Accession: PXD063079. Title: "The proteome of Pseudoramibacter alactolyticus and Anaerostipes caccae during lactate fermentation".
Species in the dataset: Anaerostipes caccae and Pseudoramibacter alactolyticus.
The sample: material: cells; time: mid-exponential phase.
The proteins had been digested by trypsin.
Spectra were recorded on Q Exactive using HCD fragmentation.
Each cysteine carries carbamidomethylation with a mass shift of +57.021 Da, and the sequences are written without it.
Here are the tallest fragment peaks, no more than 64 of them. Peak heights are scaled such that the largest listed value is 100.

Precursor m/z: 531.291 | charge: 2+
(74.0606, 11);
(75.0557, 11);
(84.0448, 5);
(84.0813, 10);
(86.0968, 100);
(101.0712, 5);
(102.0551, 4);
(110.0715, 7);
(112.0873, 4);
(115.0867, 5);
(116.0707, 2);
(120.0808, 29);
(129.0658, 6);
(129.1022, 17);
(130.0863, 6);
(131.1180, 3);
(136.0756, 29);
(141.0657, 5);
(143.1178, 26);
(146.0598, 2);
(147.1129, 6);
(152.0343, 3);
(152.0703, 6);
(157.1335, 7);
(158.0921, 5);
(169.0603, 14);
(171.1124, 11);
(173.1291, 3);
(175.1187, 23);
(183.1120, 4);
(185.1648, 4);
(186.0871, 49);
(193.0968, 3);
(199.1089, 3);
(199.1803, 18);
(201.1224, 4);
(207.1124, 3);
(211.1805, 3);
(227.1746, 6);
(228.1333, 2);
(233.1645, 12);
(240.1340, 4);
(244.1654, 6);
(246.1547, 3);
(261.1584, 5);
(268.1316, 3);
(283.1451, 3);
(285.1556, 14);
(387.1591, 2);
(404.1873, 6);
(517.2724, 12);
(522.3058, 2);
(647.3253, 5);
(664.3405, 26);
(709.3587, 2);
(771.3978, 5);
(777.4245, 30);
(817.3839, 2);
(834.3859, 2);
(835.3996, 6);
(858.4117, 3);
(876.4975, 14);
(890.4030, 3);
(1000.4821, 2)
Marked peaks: {"y1 +R": 175.12, "y3 +ND": 404.19, "y4 +I": 517.27, "y5 +F": 664.34, "y6 +L": 777.42, "y7 +V": 876.50, "b2 +GQ": 186.09, "b3 +V": 285.16, "y3-NH3": 387.16, "b2-NH3": 169.06, "b3-NH3": 268.13, "a2": 158.09, "internal QV": 228.13, "internal LF-CO": 233.16, "internal LF": 261.16, "immonium Q-NH3": 84.04, "immonium L/I": 86.10, "immonium Q": 101.07, "immonium R-NH3": 112.09, "immonium F": 120.08}
ID: GQVLFINDR, 0.99
Modifications: none; Elemental formula: C47H76N14O14; Calculated mass: 1060.5665 Da; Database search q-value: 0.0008; Source protein: Thymidine kinase (HMP0721_0805, E6MFP4); Taxon: Pseudoramibacter alactolyticus; Measured neutral mass: 1060.567 Da; Residues whose order the peaks leave open: G1-Q2, N7-D8